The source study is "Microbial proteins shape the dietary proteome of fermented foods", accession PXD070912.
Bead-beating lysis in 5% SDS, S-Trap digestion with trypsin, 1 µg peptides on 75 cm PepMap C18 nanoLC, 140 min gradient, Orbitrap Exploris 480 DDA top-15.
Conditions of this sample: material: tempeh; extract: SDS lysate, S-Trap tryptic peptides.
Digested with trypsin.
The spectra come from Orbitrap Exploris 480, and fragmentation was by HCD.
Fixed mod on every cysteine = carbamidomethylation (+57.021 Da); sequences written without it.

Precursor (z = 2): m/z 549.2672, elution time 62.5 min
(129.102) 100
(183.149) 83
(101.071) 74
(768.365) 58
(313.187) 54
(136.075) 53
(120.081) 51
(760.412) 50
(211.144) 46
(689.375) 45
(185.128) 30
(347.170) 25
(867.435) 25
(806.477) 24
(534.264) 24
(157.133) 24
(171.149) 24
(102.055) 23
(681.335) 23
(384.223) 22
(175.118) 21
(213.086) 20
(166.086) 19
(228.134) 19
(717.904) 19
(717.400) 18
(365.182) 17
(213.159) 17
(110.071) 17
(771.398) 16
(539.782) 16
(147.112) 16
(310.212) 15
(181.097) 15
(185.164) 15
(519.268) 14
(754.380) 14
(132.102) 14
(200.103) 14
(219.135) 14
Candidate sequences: {"ETVSFSWNK": 0.99}
Modifications: none
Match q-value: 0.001
Termini: one end was not made by the enzyme
Stretches of unproven order: E1-T2, S6-N8
Interpreted peaks: y1 at 147.11, y4 at 534.26, y5 at 681.34, y6 at 768.37, y7 at 867.44, y1-H2O at 129.10, b2-H2O at 213.09, a1 at 102.06, imm F at 120.08